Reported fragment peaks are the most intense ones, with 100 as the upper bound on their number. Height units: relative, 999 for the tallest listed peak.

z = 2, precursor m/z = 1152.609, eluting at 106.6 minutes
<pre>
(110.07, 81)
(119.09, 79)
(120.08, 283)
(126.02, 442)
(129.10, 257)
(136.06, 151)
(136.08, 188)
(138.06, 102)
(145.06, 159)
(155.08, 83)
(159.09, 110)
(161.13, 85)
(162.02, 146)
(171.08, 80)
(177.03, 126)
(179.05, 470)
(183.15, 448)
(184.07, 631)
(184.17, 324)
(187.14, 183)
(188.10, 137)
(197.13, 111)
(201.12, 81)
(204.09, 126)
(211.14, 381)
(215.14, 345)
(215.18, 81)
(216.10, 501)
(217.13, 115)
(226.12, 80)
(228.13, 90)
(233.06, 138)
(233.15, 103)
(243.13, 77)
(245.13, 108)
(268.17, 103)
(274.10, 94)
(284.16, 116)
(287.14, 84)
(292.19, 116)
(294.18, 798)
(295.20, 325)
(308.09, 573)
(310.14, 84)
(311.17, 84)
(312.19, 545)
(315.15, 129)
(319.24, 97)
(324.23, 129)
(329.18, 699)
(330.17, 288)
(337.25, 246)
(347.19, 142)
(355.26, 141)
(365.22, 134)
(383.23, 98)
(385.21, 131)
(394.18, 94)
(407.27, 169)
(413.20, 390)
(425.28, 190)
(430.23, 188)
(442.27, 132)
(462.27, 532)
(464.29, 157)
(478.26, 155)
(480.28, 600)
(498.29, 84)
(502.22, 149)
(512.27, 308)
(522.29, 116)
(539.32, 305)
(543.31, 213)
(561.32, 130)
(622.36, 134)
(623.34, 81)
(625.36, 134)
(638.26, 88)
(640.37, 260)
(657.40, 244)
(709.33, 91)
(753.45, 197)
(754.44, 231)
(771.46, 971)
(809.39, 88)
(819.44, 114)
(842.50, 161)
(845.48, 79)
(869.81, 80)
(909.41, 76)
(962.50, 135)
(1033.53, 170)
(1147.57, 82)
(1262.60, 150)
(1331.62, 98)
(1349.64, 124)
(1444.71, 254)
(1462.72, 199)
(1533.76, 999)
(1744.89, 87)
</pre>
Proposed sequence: [-17.0265]-QSTLVIAEHANDSLAPITLNTI (confidence 99%)
Mods: cyclisation to pyroglutamate on the N-terminus
Molecular formula: C101H166N26O35
Calculated monoisotopic mass: 2303.2009 Da
Bond coverage: 13 of 21
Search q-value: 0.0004
Source protein: Electron transfer flavoprotein subunit alpha, mitochondrial (Etfa, Q99LC5)
Protein positions: 20-41
Species: Mus musculus
Residues whose order the peaks leave open: Q1-L4, A7-H9, P16-I17, T18-L19, T21-I22
Peak labels: 110.07 Imm-H, 171.08 a(2)+, 215.14 y(2)-H2O+, 233.15 y(2)+, 294.18 int(PIT-H2O), 312.19 int(PIT), 329.18 y(3)-H2O+, 330.17 y(3)-NH3+, 347.19 y(3)+, 383.23 int(APIT), 385.21 a(4)+, 413.20 b(4)+, 425.28 int(PITL), 430.23 int(TLNT), 442.27 y(4)-H2O+, 512.27 b(5)+, 539.32 int(PITLN), 543.31 y(5)-H2O+, 561.32 y(5)+, 625.36 b(6)+, 640.37 int(PITLNT), 753.45 y(7)-H2O+, 754.44 y(7)-NH3+, 771.46 y(7)+, 842.50 y(8)+, 962.50 b(9)+, 1033.53 b(10)+, 1147.57 b(11)+, 1262.60 b(12)+, 1331.62 b(13)-H2O+, 1349.64 b(13)+, 1444.71 b(14)-H2O+, 1462.72 b(14)+, 1533.76 b(15)+

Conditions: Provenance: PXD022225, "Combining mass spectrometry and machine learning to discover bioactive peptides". Taxon: Mus musculus. There was no protease digestion in this experiment. The data were collected using HCD fragmentation.